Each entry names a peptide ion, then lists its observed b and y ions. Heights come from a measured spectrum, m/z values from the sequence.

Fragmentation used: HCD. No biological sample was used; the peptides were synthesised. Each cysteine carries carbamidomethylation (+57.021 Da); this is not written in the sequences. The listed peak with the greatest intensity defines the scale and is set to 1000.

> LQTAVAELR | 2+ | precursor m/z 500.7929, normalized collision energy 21
175.119 : 14 <y1>; 242.150 : 589 <b2>;
288.203 : 47 <y2>; 343.198 : 99 <b3>;
380.222 : 11 <y7^2>; 414.235 : 35 <b4>;
417.246 : 37 <y3>; 444.251 : 69 <y8^2>;
488.283 : 174 <y4>; 513.303 : 34 <b5>;
584.340 : 7 <b6>; 587.351 : 146 <y5>;
658.388 : 180 <y6>; 713.383 : 9 <b7>;
759.436 : 1000 <y7>; 887.495 : 16 <y8>

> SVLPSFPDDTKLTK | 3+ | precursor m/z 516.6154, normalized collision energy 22
147.113 : 4 <y1>; 187.108 : 249 <b2>;
248.160 : 5 <y2>; 295.697 : 12 <y5^2>;
300.192 : 103 <b3>; 353.211 : 3 <y6^2>;
361.245 : 4 <y3>; 397.245 : 2 <b4>;
459.251 : 30 <y8^2>; 484.277 : 1 <b5>;
532.785 : 34 <y9^2>; 576.301 : 39 <y10^2>;
590.387 : 8 <y5>; 624.827 : 1000 <y11^2>;
631.345 : 1 <b6>; 681.369 : 416 <y12^2>;
705.414 : 4 <y6>; 730.903 : 2 <y13^2>;
820.441 : 3 <y7>; 917.494 : 62 <y8>;
1064.562 : 10 <y9>; 1151.594 : 9 <y10>

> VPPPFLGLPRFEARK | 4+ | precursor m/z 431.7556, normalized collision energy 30
147.113 : 15 <y1>; 187.629 : 11 <y3^2>;
197.128 : 105 <b2>; 294.181 : 56 <b3>;
301.843 : 38 <y7^3>; 303.214 : 2 <y2>;
339.538 : 5 <y8^3>; 374.251 : 66 <y3>;
391.234 : 116 <b4>; 396.240 : 5 <y10^3>;
403.735 : 5 <y6^2>; 445.263 : 13 <y11^3>;
452.262 : 569 <y7^2>; 477.614 : 131 <y12^3>;
503.294 : 5 <y4>; 508.804 : 74 <y8^2>;
509.965 : 428 <y13^3>; 537.314 : 1000 <y9^2>;
537.827 : 555 <b10^2>; 538.302 : 385 <b5>;
542.316 : 42 <y14^3>; 593.856 : 238 <y10^2>;
611.361 : 7 <b11^2>; 650.362 : 13 <y5>;
651.386 : 8 <b6>; 667.391 : 104 <y11^2>;
708.408 : 43 <b7>; 715.917 : 219 <y12^2>;
764.443 : 28 <y13^2>; 789.451 : 4 <b14^2>